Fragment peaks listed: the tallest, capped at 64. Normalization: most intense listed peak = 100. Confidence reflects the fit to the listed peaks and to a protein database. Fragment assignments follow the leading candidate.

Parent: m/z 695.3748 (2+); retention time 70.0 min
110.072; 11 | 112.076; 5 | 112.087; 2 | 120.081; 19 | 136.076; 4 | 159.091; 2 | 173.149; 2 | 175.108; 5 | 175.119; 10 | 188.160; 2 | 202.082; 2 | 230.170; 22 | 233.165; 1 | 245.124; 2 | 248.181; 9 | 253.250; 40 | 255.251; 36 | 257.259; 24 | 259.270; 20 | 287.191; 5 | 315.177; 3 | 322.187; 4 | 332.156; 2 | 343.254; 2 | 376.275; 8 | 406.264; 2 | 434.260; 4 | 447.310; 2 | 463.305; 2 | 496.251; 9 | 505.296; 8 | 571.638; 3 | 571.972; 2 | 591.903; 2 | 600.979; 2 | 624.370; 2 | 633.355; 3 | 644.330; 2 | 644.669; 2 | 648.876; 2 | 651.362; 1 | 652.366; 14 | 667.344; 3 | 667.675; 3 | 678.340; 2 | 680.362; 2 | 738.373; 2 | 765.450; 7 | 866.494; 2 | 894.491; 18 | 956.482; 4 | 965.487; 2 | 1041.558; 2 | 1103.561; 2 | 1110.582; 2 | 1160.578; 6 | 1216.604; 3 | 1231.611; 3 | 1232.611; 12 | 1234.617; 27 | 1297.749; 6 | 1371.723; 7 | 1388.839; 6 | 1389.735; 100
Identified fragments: 175.119 y1 +R, 496.251 y4 +FSS, 738.373 y6 +LE, 956.482 y8 +AF, 1103.561 y9 +F, 287.191 b1 +[+229.1629]-G, 434.260 b2 +F, 505.296 b3 +A, 652.366 b4 +F, 765.450 b5 +L, 894.491 b6 +E, 1041.558 b7 +F, 245.124 y2-NH3, 332.156 y3-NH3, 1110.582 b8-H2O, 406.264 a2, 624.370 a4, 866.494 a6, 1389.735 prec, 112.087 Imm-R-NH3, 120.081 Imm-F, 230.170 cleaved tag
Potential peptides: {"[+229.1629]-GFAFLEFSSR": "99%"}
Modified residues: a TMT 6/10/11-plex tag on the N-terminus; Molecular formula: C63[13C]4H97N14[15N]O17; Explained intensity: 46%; Protein: RRM domain-containing protein (KIW84_046292, A0A9D4XKW7); Species: Pisum sativum; Neutral mass: 1388.735 Da

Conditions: Sample: Lathyrus oleraceus subsp. oleraceus. Recorded for this sample: material: seed protein isolate. Protein digestion was performed with trypsin. Instrument = Q Exactive.